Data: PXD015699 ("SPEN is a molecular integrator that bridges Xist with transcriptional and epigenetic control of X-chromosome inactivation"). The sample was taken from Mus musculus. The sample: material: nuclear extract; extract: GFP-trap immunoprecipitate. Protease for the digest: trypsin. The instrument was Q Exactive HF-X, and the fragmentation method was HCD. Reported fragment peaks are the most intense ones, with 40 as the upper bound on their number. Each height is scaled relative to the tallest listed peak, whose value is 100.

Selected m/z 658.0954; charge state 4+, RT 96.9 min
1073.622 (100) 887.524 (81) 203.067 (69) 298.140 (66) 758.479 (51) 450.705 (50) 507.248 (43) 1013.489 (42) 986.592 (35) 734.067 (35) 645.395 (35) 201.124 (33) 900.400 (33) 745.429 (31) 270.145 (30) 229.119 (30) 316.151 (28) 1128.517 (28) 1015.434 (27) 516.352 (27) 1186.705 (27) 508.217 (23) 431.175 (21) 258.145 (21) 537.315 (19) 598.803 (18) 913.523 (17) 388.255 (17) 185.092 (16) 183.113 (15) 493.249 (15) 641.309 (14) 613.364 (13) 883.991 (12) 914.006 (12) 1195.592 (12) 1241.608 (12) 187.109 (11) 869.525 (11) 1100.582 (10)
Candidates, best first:
1. DSLDPSFTHAMQLLSVEIEKIQK	99%
Precursor error: +2.1 ppm
Matched intensity: 61%
Taxon: Mus musculus
Peak labels: 388.255 (y_3), 516.352 (y_4), 645.395 (y_5), 758.479 (y_6), 887.524 (y_7), 986.592 (y_8), 1073.622 (y_9), 537.315 (y_9 2+), 1186.705 (y_10), 883.991 (y_15 2+), 203.067 (b_2), 316.151 (b_3), 431.175 (b_4), 258.145 (y_2-NH3), 298.140 (b_3-H2O), 183.113 (internal SL-H2O), 185.092 (internal PS), 187.109 (internal SV), 201.124 (internal SL), 229.119 (internal LD), 641.309 (internal PSFTHA)